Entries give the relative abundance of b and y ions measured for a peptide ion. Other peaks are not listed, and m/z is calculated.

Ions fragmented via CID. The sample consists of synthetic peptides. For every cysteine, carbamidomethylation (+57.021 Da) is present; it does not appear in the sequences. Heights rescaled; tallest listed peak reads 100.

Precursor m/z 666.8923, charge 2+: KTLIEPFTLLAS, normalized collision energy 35
290.171 1% = y3
456.318 24% = b4
504.303 1% = y5
522.310 8% = b9^2
578.852 46% = b10^2
585.361 18% = b5
614.371 100% = b11^2
748.424 9% = y7
829.482 2% = b7
877.467 4% = y8
930.529 3% = b8
1043.614 13% = b9
1156.698 9% = b10

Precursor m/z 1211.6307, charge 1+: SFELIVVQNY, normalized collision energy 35
364.150 3% = b3
424.183 5% = y3
477.234 15% = b4
523.251 9% = y4
590.318 38% = b5
622.320 18% = y5
689.387 100% = b6
735.404 8% = y6
788.455 99% = b7
848.488 7% = y7
916.514 39% = b8
977.530 4% = y8
1030.557 89% = b9

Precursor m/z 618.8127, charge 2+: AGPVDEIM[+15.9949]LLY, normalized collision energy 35
182.081 17% = y1
295.165 9% = y2
325.187 6% = b4
408.249 6% = y3
440.214 6% = b5
555.285 17% = y4
569.257 4% = b6
668.369 4% = y5
682.341 19% = b7
829.376 19% = b8
912.438 6% = y7
942.460 72% = b9
1055.544 100% = b10

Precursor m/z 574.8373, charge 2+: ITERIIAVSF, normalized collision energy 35
166.086 5% = y1
253.118 64% = y2
352.187 6% = y3
399.248 2% = b7^2
423.224 11% = y4
448.782 11% = b8^2
492.298 24% = b9^2
500.283 3% = b4
518.295 2% = y9^2
536.308 3% = y5
613.367 3% = b5
726.451 26% = b6
797.488 16% = b7
896.556 100% = b8
934.536 1% = y8
983.588 11% = b9

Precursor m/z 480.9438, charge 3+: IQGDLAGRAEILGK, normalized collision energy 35
242.150 14% = b2
414.198 1% = b4
422.256 2% = y8^2
457.775 2% = y9^2
514.317 10% = y10^2
562.807 1% = b11^2
571.830 3% = y11^2
598.320 12% = b6
600.341 100% = y12^2
664.370 43% = y13^2

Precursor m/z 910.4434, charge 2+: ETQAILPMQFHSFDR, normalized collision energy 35
359.156 2% = b3
430.193 5% = b4
524.246 4% = y4
543.277 8% = b5
582.766 4% = y9^2
639.308 6% = y10^2
656.361 7% = b6
661.305 5% = y5
695.850 2% = y11^2
731.369 3% = y12^2
765.874 9% = b13^2
795.398 2% = y13^2
808.374 4% = y6
845.922 5% = y14^2
936.432 4% = y7
1067.473 2% = y8
1159.582 2% = b10
1164.526 100% = y9
1277.609 44% = y10
1296.641 4% = b11
1383.673 1% = b12
1390.694 6% = y11
1461.731 2% = y12
1645.768 3% = b14

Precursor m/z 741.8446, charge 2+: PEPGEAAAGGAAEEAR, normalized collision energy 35
510.219 1% = b5
575.278 2% = y5
581.257 2% = b6
628.797 100% = y14^2
646.315 1% = y6
652.294 2% = b7
703.337 7% = y7
723.331 3% = b8
760.358 11% = y8
780.352 1% = b9
831.396 9% = y9
902.433 6% = y10
973.470 5% = y11
1256.587 9% = y14

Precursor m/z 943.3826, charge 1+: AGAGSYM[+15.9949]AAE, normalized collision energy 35
437.170 12% = y4
507.220 3% = b6
600.233 14% = y5
654.255 25% = b7
687.265 3% = y6
725.292 51% = b8
744.287 12% = y7
796.329 100% = b9
815.324 19% = y8
872.345 4% = y9

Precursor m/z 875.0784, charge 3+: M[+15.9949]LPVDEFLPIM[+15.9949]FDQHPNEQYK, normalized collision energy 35
261.127 2% = b2
572.275 1% = b5
701.317 4% = b6
778.373 2% = y6
831.883 16% = y13^2
848.386 3% = b7
888.425 5% = y14^2
961.470 7% = b8
1026.480 8% = y16^2
1043.490 1% = y8
1083.994 12% = y17^2
1133.528 2% = y18^2
1182.054 100% = y19^2

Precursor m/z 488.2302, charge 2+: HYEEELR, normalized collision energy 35
175.119 8% = y1
273.648 31% = y4^2
288.203 81% = y2
301.130 58% = b2
417.246 9% = y3
419.701 2% = y6^2
430.172 4% = b3
546.288 19% = y4
559.215 7% = b4
675.331 100% = y5
688.257 56% = b5
801.341 6% = b6
838.394 83% = y6